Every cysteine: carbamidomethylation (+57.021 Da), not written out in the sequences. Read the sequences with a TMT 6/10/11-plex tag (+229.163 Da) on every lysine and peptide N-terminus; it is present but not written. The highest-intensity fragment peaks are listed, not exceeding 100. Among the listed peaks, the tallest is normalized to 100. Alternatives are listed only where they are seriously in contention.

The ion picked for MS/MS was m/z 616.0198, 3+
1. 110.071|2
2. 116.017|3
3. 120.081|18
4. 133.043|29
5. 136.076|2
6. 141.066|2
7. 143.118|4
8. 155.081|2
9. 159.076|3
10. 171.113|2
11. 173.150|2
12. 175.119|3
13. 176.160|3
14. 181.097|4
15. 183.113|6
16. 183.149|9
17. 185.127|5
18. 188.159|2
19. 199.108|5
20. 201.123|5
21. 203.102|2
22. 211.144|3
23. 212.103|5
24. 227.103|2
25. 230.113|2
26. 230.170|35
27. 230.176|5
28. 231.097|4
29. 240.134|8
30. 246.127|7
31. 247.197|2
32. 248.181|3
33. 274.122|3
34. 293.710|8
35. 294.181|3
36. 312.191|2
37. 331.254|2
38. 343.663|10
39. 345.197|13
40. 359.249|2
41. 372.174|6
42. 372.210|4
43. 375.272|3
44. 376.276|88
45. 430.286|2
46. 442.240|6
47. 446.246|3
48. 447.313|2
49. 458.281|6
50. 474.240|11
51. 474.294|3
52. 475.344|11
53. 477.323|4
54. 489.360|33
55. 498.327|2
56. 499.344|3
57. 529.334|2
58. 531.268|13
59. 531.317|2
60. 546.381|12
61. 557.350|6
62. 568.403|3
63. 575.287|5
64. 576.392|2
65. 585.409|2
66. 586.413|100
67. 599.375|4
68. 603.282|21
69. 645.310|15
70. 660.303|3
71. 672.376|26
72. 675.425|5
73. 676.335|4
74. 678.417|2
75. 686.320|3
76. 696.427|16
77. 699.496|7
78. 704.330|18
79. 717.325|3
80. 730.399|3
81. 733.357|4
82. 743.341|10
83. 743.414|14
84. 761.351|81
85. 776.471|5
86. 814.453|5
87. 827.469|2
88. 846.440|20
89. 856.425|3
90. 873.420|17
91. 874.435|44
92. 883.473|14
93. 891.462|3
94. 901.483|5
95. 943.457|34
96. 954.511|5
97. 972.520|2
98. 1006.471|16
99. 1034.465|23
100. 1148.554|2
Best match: DEETGLCLLPLK (confident)
Modifications: only the fixed ones | Calculated mass: 1845.0323 Da | Precursor error: +2.8 ppm | Intensity explained: 62% | From protein: Desmoplakin (DSP, P15924) | Stretches of unproven order: none
Annotation:
- y3+, 586.413
- y1+, 376.276
- b5+, 761.351
- b6+, 874.435
- intact tag, 230.170
- y2+, 489.360
- immonium C(cam), 133.043
- b7+, 1034.465
- b3+, 603.282
- a6+, 846.440
- b4+, 704.330
- a7+, 1006.471
- b1+, 345.197
- b2+, 474.240
- b5-H2O+, 743.341
- int(LP-CO), 183.149
- y3++, 293.710
- int(LC-CO), 246.127
- y4+, 699.496
- a3+, 575.287
- int(ET), 231.097
- a5+, 733.357
- int(GL-CO), 143.118
- a4+, 676.335
- a2+, 446.246
- int(LP), 211.144
- b4-H2O+, 686.320
- int(LC), 274.122
- int(TG), 159.076
- b6-H2O+, 856.425
- y3-H2O+, 568.403
- int(ET-CO), 203.102
- int(TG-H2O), 141.066
- int(GL), 171.113
- y1-NH3+, 359.249

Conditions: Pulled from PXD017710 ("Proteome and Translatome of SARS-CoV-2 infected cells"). The sample was taken from Homo sapiens. Conditions of this sample: run type: fraction series; material: cells; fraction: 4. Peptides were generated by digestion with trypsin. Spectra were recorded on Q Exactive HF using HCD fragmentation.